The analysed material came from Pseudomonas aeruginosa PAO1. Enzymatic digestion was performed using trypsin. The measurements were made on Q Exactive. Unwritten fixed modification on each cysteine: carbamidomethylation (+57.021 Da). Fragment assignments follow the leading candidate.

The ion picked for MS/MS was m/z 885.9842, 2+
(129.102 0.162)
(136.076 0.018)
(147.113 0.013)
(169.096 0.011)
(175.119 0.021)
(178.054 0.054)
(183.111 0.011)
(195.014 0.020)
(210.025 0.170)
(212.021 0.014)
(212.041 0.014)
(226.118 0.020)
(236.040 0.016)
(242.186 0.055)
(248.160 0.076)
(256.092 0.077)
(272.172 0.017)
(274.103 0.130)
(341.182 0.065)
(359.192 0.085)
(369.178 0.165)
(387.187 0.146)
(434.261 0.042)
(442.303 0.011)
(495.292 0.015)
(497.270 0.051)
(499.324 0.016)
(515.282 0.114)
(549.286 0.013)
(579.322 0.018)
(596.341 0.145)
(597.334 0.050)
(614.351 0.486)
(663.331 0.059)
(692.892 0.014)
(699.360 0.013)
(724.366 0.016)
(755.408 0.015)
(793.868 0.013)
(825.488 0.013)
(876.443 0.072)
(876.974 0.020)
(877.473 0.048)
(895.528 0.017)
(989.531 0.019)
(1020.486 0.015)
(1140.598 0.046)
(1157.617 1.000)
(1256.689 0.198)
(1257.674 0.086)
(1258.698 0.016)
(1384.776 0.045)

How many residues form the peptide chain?
It has 17 residues.

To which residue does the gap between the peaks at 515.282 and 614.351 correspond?
A residue mass of 99.068, that of valine (V), matches the observed gap of 99.069.

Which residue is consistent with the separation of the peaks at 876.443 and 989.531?
The gap is 113.088, which matches leucine or isoleucine (L/I), residue mass 113.084.

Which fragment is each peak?
129.102: y1-H2O | 147.113: y1 | 169.096: internal PA | 242.186: internal LK | 248.160: y2 | 256.092: b3-H2O | 274.103: b3 | 359.192: a4 | 369.178: b4-H2O | 387.187: b4 | 434.261: y4 | 442.303: internal TLKV | 495.292: internal PAINV | 497.270: b5-H2O | 515.282: b5 | 549.286: y5 | 596.341: b6-H2O | 614.351: b6 | 663.331: y6 | 692.892: y13++ | 876.443: y8 | 876.974: prec-H2O++ | 877.473: prec-NH3++ | 895.528: b9 | 989.531: y9 | 1140.598: y11-NH3 | 1157.617: y11 | 1256.689: y12 | 1384.776: y13

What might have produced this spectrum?
N[+0.9840]GTLKVPAINVNDSVTK [very strong, 98%]